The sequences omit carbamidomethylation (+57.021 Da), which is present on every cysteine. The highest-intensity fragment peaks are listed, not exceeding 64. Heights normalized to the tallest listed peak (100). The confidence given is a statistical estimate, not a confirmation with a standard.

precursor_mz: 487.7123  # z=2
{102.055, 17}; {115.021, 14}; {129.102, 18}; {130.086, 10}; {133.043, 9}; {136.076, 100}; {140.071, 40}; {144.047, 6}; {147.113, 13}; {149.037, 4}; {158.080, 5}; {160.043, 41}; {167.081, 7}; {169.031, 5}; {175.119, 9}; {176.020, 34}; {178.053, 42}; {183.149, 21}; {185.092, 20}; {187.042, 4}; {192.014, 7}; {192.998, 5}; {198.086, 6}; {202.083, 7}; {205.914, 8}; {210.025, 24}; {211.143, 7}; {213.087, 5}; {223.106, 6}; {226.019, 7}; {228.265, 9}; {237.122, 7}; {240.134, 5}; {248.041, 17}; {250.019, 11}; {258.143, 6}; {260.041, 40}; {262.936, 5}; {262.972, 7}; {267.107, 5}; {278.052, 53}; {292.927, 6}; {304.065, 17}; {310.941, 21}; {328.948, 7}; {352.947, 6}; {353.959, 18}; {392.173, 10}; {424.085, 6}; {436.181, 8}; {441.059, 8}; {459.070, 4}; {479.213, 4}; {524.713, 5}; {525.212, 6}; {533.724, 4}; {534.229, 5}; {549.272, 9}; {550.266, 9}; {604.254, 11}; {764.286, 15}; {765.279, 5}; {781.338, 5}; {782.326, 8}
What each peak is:
183.149,a2+
764.286,y6+
604.254,y5+
392.173,y3+
175.119,y1+
133.043,immonium C(cam)
211.143,b2+
Ranked matches:
  PICPDGCR (55%)
Observed mass: 973.410 Da

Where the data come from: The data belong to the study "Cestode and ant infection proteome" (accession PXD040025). The sample was sourced from Temnothorax nylanderi. Digested with trypsin. For these measurements the instrument was Q Exactive HF and fragmentation was done by HCD.